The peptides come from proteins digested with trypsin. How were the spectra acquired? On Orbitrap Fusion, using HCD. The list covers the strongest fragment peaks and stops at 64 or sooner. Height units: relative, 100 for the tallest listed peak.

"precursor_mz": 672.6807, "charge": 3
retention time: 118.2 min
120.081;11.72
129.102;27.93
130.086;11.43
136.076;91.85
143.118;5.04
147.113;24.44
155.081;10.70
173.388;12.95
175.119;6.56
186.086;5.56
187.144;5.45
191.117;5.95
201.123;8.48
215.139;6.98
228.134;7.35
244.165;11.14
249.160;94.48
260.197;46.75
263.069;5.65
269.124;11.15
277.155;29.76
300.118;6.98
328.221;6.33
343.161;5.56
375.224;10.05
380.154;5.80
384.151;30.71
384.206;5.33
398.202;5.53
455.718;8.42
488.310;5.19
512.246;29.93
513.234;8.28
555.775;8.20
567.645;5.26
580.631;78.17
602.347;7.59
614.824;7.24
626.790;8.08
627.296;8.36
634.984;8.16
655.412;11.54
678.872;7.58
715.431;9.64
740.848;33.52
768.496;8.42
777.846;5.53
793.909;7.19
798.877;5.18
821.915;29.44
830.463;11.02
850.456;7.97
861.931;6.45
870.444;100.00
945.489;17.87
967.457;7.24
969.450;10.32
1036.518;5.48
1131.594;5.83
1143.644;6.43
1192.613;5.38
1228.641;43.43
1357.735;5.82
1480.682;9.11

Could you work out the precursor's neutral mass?
Computed: 2015.020 Da. Method: (m/z − 1.00728) × 3.

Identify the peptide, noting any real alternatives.
IYPGNDKPSVDDLNLDIK 0.99

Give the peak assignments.
147.113: y1
260.197: y2
375.224: y3
488.310: y4
602.347: y5
715.431: y6
830.463: y7
945.489: y8
1131.594: y10
1228.641: y11
614.824: y11^2
678.872: y12^2
821.915: y15^2
870.444: y16^2
580.631: y16^3
634.984: y17^3
277.155: b2
129.102: y1-H2O
130.086: y1-NH3
861.931: y16-NH3^2
249.160: a2
155.081: int. PG
228.134: int. LN
269.124: int. PGN
343.161: int. DLN
384.151: int. PGND
512.246: int. PGNDK
627.296: int. PSVDDL
136.076: imm Y